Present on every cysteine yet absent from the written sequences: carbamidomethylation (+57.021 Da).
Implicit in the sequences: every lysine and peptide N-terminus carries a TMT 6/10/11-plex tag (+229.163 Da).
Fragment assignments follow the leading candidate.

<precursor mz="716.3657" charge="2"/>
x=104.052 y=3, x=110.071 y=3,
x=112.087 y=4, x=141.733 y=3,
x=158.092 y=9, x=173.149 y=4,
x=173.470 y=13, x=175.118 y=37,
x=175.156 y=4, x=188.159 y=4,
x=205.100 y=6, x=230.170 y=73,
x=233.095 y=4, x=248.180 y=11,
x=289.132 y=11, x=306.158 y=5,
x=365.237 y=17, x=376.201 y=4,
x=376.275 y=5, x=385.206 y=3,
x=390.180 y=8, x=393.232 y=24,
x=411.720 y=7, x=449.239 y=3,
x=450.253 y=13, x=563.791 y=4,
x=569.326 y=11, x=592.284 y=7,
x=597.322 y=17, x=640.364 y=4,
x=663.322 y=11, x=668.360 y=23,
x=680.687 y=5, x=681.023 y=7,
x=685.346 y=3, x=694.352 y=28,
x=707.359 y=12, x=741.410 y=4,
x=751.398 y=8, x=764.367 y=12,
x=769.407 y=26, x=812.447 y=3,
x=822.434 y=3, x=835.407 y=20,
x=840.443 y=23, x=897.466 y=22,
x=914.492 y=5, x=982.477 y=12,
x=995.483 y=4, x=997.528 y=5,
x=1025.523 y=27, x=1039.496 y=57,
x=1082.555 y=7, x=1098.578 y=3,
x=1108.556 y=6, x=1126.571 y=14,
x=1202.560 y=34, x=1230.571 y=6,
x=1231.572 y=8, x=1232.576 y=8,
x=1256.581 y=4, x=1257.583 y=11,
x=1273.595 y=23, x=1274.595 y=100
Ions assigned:
- y(1), 175.118
- y(2), 306.158
- y(5), 592.284
- y(6), 663.322
- y(7), 764.367
- y(8), 835.407
- y(9), 982.477
- y(10), 1039.496
- b(1), 393.232
- b(2), 450.253
- b(3), 597.322
- b(4), 668.360
- b(5), 769.407
- b(6), 840.443
- b(7), 897.466
- b(8), 1025.523
- b(9), 1126.571
- y(1)-NH3, 158.092
- y(2)-NH3, 289.132
- y(3)-NH3, 390.180
- b(5)-H2O, 751.398
- b(6)-H2O, 822.434
- b(9)-H2O, 1108.556
- a(1), 365.237
- a(3), 569.326
- a(4), 640.364
- a(5), 741.410
- a(6), 812.447
- a(8), 997.528
- a(9), 1098.578
- prec-H2O 2+, 707.359
- internal TM-CO, 205.100
- internal TM, 233.095
- imm M, 104.052
- imm R-NH3, 112.087
- intact tag, 230.170
Ranking:
#1 YGFATAGQTMR, probability 0.99
Elemental formula: C60[13C]4H99N16[15N]O18S
Calculated monoisotopic mass: 1430.7179 Da
Precursor mass error: -0.8 ppm
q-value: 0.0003
Protein: Alpha-mannosidase (CTHT_0067100, G0SGP6)
Observed mass: 1430.717 Da
Order taken from the database: none

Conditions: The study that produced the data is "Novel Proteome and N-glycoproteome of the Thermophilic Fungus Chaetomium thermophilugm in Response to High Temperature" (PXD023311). The sample comes from Thermochaetoides thermophila. The sample: strain: CGMCC 3.17990; material: mycelium; medium: CCM medium; time: 3 days growth; temperature: 30, 50 and 55 °C mixed in one TMT set; fraction: 8. The peptides result from digestion with trypsin. Mass spectrometer Q Exactive Plus, fragmentation HCD.